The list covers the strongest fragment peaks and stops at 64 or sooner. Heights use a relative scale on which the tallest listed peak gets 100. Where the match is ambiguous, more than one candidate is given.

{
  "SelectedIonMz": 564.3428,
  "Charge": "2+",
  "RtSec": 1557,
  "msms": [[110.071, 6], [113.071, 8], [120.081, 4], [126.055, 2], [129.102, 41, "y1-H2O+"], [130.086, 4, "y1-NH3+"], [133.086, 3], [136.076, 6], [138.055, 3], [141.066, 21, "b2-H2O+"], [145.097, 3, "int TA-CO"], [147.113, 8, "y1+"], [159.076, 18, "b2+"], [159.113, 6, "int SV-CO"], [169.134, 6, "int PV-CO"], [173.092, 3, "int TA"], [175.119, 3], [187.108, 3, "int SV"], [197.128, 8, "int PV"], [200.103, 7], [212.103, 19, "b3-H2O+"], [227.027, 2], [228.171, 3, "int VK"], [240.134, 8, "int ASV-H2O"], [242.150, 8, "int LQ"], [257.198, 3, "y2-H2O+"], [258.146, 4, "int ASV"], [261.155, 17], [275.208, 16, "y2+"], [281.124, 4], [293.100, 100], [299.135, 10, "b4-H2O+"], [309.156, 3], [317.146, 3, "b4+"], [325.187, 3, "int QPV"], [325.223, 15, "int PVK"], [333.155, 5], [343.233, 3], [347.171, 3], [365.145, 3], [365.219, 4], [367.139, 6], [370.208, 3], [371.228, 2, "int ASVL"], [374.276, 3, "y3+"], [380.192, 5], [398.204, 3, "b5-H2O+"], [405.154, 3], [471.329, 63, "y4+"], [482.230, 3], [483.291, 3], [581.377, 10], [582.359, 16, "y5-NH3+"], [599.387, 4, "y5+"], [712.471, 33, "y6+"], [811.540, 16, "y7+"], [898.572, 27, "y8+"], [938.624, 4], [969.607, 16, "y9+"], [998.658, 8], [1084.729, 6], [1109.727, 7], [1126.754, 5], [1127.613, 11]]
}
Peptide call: GTASVLQPVKK
ID confidence: 0.99
Mods: none
Elemental formula: C50H90N14O15
Calculated mass: 1126.6710 Da
Explained intensity: 60%
Bond coverage: 9 of 10
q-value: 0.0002
Protein match: Transcriptional regulator QRICH1 (QRICH1, Q2TAL8)

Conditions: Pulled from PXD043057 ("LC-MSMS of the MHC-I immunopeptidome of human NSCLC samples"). The sample was obtained from Homo sapiens. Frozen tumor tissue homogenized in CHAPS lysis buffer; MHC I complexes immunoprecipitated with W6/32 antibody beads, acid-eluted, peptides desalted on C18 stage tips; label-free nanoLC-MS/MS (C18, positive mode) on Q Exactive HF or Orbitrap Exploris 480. Experimental condition: material: lung tumor tissue; clinical group: non-small cell lung carcinoma; extract: MHC class I immunoprecipitation (W6/32), eluted peptides. Note that the peptides were measured with no protease digestion.